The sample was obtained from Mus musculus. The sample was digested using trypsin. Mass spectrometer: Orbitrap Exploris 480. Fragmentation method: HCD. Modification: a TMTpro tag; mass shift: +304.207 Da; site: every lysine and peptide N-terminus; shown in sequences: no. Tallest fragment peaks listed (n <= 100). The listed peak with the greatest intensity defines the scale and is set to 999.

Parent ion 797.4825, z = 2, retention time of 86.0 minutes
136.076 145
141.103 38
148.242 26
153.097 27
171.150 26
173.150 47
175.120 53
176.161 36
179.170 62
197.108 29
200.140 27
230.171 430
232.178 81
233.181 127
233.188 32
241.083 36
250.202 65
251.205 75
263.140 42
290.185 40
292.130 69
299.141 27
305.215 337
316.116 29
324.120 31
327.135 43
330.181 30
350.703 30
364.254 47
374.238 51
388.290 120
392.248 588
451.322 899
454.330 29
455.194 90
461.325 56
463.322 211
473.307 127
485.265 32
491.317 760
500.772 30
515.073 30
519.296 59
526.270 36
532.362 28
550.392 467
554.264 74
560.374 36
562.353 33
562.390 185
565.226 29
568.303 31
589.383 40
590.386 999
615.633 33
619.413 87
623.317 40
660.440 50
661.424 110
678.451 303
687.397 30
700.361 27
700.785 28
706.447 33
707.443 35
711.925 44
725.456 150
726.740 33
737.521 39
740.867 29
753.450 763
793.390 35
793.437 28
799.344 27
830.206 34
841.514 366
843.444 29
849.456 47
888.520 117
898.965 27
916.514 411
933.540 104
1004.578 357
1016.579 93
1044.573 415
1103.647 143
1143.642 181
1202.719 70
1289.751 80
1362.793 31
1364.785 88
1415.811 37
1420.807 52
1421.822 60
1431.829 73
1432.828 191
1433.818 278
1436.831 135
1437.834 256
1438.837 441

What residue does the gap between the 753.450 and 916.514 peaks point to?
The gap comes to 163.064. The residue that fits is tyrosine (Y), residue mass 163.063.

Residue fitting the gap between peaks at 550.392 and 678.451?
Peak-to-peak difference 128.059; matches glutamine (Q), residue mass 128.059.

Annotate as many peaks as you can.
y1 +K (451.322); y2 +V (550.392); y3 +Q (678.451); y4 +Y (841.514); y5 +Y (1004.578); y6 +V (1103.647); y7 +V (1202.719); b1 +S (392.248); b2 +V (491.317); b3 +V (590.386); b4 +Y (753.450); b5 +Y (916.514); b6 +Q (1044.573); b7 +V (1143.642); y3-H2O (660.440); y3-NH3 (661.424); b2-H2O (473.307); a1 (364.254); a2 (463.322); a3 (562.390); a4 (725.456); a5 (888.520); a6 (1016.579); internal VY (263.140); internal YQ (292.130); internal YY-CO (299.141); internal YY (327.135); internal YYQ (455.194); internal VYYQ (554.264); Y immonium (136.076); intact tag (305.215)

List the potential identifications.
SVVYYQVK [secure]

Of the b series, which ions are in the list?
b1, b2, b3, b4, b5, b6 and b7.

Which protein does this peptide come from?
Dedicator of cytokinesis protein 2 (Dock2, Q8C3J5), residues 478 to 485 (not unique: other genes encoding it, 1).